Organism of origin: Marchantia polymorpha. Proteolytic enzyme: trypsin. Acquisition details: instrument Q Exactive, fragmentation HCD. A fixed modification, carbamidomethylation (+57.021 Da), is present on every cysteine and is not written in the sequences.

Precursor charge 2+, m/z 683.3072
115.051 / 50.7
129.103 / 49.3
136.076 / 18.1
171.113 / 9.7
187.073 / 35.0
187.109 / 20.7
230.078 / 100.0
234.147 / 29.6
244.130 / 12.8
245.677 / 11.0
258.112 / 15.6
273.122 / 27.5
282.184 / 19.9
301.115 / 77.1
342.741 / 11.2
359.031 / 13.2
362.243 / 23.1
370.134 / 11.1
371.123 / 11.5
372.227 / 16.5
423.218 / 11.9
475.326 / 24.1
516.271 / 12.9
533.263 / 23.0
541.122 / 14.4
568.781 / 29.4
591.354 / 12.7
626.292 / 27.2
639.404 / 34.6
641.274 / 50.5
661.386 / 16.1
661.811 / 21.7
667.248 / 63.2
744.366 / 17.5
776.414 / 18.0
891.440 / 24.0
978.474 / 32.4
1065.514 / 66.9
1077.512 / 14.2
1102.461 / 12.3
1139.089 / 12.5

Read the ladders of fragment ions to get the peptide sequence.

The neutral mass calculated from the precursor m/z 683.3072 and charge 2+ is 1364.600 Da.

The y series goes from the C-terminus, and its starting value is water plus a proton (19.018):
y2 234.147: +215.129 = tentatively K + S, order unknown
y3 362.243: +128.096 = K
y4 475.326: +113.083 = L/I
y ion 661.386: +186.060 = tentatively W, or A + D, or E + G, order unknown
y ion 776.414: +115.028 = D
y ion 891.440: +115.026 = D
y ion 978.474: +87.034 = S
y ion 1065.514: +87.040 = S
The gap from the last y ion to the whole peptide (MH+) is 300.09, which corresponds to a stretch that the mass alone does not identify

Starting from a proton (1.007), the b series reads from the N-terminus:
b ion 115.051: +114.044 = a mass that would fit N, or G + G
b ion 230.078: +115.027 = D
b ion 301.115: +71.037 = A

That gives <gap 114.044>DASSDD<gap 186.060>LK<gap 215.129>; these steps do not settle the rest. Each L may be isoleucine.

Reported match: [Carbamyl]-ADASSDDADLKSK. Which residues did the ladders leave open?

114.044: [Carbamyl]-A, 114.043 by calculation
186.060: AD, 186.064 by calculation
215.129: SK, 215.127 by calculation
Whole peptide: calculated 1364.606 Da, measured 1364.600.

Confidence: fairly confident, 85%
Fragment matches:
- 230.078: b(2)
- 301.115: b(3)
- 1065.514: y(10)
- 115.051: b(1)
- 129.103: y(1)-H2O
- 187.073: int(DA)
- 978.474: y(9)
- 234.147: y(2)
- 568.781: y(11)²⁺
- 273.122: a(3)
- 626.292: y(12)²⁺
- 475.326: y(4)
- 891.440: y(8)
- 362.243: y(3)
- 533.263: y(10)²⁺
- 776.414: y(7)
- 661.386: y(6)
- 370.134: b(4)-H2O